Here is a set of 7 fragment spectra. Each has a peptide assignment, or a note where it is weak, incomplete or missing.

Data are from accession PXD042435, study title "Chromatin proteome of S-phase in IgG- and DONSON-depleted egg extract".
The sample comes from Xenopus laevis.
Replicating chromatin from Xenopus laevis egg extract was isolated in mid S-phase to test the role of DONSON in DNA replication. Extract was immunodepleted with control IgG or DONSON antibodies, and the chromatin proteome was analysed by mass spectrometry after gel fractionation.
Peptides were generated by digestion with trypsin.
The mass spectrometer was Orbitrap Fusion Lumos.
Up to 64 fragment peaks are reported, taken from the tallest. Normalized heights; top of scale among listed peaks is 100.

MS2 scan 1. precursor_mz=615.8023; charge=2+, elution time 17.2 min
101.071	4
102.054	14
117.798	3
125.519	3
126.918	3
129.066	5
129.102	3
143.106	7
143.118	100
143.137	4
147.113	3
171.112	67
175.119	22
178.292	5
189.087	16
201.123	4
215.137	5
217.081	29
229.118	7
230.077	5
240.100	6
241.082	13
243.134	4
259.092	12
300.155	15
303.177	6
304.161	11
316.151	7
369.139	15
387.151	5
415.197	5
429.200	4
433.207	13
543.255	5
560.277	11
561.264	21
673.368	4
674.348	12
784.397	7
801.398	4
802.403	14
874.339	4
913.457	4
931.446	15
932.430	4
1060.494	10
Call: GLEEQLQEQ[Deamidated]R
ID confidence: 0.85
Close rivals: GLEEQLQ[Deamidated]EQR 0.05
The site of the modification is ambiguous.
Fragment matches (first sequence): 101.07 imm Q; 102.05 imm E; 143.12 a2+; 171.11 b2+; 175.12 y1+; 215.14 int. LE-CO; 241.08 int. EE-H2O; 243.13 int. LE; 259.09 int. EE; 300.16 b3+; 304.16 y2+; 369.14 int. EEQ-H2O; 387.15 int. EEQ; 415.20 y3-H2O+; 429.20 b4+; 433.21 y3+; 543.26 y4-H2O+; 561.26 y4+; 674.35 y5+; 784.40 y6-H2O+; 802.40 y6+; 931.45 y7+; 1060.49 y8+

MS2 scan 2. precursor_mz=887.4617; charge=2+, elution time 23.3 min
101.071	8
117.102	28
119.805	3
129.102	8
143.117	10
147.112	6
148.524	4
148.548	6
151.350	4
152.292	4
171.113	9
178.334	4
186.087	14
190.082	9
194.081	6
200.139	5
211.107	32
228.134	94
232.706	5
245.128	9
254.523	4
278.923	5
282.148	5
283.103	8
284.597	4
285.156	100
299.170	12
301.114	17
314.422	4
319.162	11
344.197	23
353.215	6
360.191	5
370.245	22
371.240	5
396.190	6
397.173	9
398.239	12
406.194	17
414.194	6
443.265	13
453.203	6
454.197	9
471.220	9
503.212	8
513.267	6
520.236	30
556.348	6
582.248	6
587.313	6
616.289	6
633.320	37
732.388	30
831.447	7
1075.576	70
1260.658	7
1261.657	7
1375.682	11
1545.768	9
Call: VQGIDGQPFVVLNSGDK with an M+1 precursor
ID confidence: 0.99
Fragment matches: 101.07 imm Q; 129.10 y1-H2O+; 143.12 int. GI-CO; 147.11 y1+; 171.11 int. GI; 186.09 int. QG; 200.14 a2+; 211.11 b2-NH3+; 228.13 b2+; 245.13 int. PF; 285.16 b3+; 299.17 int. QGI; 301.11 int. DGQ; 319.16 y3+; 344.20 int. PFV; 370.25 a4+; 398.24 b4+; 406.19 y4+; 443.27 int. PFVV; 503.21 y5-NH3+; 513.27 b5+; 520.24 y5+; 556.35 int. PFVVL; 616.29 y6-NH3+; 633.32 y6+; 732.39 y7+; 1075.58 y10+; 1260.66 y12+; 1261.66 y12+ M+1; 1375.68 y13+

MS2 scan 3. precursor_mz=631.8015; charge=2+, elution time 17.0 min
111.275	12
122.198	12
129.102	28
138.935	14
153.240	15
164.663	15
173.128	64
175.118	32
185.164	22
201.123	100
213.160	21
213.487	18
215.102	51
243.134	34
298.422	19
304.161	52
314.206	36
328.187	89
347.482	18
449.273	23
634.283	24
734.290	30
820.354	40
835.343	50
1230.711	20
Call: VDLVTGEEDER with an M+1 precursor
ID confidence: 0.98
Fragment matches: 175.12 y1+; 215.10 b2+; 304.16 y2+; 314.21 int. LVT; 328.19 b3+; 734.29 y6+; 835.34 y7+

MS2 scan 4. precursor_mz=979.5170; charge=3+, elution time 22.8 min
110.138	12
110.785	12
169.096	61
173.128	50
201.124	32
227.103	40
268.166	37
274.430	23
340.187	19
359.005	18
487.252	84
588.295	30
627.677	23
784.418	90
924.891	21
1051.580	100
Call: TVPEITKDNVSETVNSAVPAVPVTPENK with an M+1 precursor
ID confidence: 0.60
Close rivals: something else 0.40
Fragment matches: 169.10 int. PA; 173.13 a2+; 201.12 b2+; 227.10 int. PE; 268.17 int. AVP; 340.19 int. PEI; 487.25 y4+; 588.30 y5+; 784.42 y7+; 1051.58 y10+

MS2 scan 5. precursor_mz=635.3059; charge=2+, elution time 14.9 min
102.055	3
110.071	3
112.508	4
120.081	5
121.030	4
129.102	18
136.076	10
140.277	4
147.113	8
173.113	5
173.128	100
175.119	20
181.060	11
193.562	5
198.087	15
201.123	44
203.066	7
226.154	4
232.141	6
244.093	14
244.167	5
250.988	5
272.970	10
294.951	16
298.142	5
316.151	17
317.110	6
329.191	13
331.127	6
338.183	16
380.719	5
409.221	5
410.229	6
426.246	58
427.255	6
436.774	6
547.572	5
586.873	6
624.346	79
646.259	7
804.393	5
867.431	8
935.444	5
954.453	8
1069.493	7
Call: SLDSNEPTPPGR
ID confidence: 0.99
Fragment matches: 102.06 imm E; 173.13 a2+; 175.12 y1+; 201.12 b2+; 203.07 int. DS; 232.14 y2+; 244.09 int. NE; 298.14 b3-H2O+; 316.15 b3+; 317.11 int. DSN; 329.19 y3+; 331.13 int. SNE; 409.22 y4-NH3+; 426.25 y4+; 624.35 y6+; 646.26 b6+; 867.43 y8+; 954.45 y9+; 1069.49 y10+

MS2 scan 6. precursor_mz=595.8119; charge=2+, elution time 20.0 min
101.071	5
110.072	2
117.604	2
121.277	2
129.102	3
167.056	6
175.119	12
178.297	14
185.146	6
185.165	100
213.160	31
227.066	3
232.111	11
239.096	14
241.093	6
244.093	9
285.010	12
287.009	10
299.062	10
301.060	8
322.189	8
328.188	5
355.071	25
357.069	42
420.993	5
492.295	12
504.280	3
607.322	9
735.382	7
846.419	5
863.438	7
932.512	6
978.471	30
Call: VIDQQN[Deamidated]GLFR
ID confidence: 0.99
Fragment matches: 101.07 imm Q; 175.12 y1+; 185.17 a2+; 213.16 b2+; 244.09 int. DQ; 322.19 y2+; 328.19 b3+; 492.30 y4+; 607.32 y5+; 735.38 y6+; 846.42 y7-NH3+; 863.44 y7+; 978.47 y8+

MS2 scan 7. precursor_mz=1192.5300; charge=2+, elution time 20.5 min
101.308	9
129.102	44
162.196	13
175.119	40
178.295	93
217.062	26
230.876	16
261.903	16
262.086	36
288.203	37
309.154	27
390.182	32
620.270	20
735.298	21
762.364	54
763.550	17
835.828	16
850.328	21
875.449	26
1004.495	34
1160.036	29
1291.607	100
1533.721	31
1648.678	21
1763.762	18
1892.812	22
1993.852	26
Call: M[Oxidation]NKTEDDELGTEELSEEELR with an M+1 precursor
ID confidence: 0.99
Fragment matches: 175.12 y1+; 262.09 b2+; 288.20 y2+; 390.18 b3+; 620.27 b5+; 735.30 b6+; 762.36 y6+; 850.33 b7+; 875.45 y7+; 1004.50 y8+; 1291.61 y11+; 1533.72 y13+; 1763.76 y15+; 1892.81 y16+; 1993.85 y17+